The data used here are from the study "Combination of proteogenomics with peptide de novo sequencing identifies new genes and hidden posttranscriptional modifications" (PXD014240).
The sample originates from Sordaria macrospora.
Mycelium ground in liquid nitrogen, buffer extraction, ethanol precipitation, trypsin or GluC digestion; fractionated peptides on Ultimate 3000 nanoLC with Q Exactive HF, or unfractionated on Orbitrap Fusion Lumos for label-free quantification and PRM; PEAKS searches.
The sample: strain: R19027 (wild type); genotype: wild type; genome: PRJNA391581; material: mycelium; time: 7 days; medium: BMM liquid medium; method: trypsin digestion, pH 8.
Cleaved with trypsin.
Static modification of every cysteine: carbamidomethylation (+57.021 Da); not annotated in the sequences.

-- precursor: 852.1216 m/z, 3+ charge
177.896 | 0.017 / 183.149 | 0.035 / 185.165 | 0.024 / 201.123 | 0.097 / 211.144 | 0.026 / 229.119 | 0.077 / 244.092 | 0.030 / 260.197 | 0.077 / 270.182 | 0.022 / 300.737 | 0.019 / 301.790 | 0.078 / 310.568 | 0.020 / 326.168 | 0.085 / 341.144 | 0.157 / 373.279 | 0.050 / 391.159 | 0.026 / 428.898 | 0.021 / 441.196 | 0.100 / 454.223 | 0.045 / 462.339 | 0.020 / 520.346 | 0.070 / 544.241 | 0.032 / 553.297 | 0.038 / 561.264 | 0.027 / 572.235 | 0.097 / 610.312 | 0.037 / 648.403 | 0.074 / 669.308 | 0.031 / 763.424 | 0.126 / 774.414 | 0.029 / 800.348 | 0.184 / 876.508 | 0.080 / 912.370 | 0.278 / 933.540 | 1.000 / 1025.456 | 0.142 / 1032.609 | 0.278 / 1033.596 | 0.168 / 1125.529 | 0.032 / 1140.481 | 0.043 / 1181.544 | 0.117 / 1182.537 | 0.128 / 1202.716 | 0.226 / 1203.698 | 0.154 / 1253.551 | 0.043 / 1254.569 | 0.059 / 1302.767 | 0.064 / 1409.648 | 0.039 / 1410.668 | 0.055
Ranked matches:
1. VEPIDDMPAGN(deam)IVGLVGIDQFLLK (very likely, 95%)
Modifications: deamidation on N11
Elemental formula: C116H188N26O36S
Calculated mass: 2553.3400 Da
Error: +1.2 ppm
Share of listed intensity explained: 70%
Bonds covered: 17 of 23
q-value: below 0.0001
From protein: Elongation factor 2 (SMACR_00852, A0A8S9A7J5)
Location: 443-466
Observed mass: 2553.343 Da
Assignments: int PI-CO (183.149); a2 (201.123); int PI (211.144); b2 (229.119); int DQ (244.092); y2 (260.197); int IVG (270.182); b3 (326.168); int PAGN(deam) (341.144); y3 (373.279); int DQF (391.159); int PIDD (441.196); y4 (520.346); int PAGN(deam)IV (553.297); int PIDDM (572.235); y5 (648.403); b6 (669.308); y6 (763.424); b7 (800.348); y7 (876.508); y8 (933.540); b10 (1025.456); y9 (1032.609); b11 (1140.481); y11 (1202.716); b12 (1253.551); b14 (1409.648)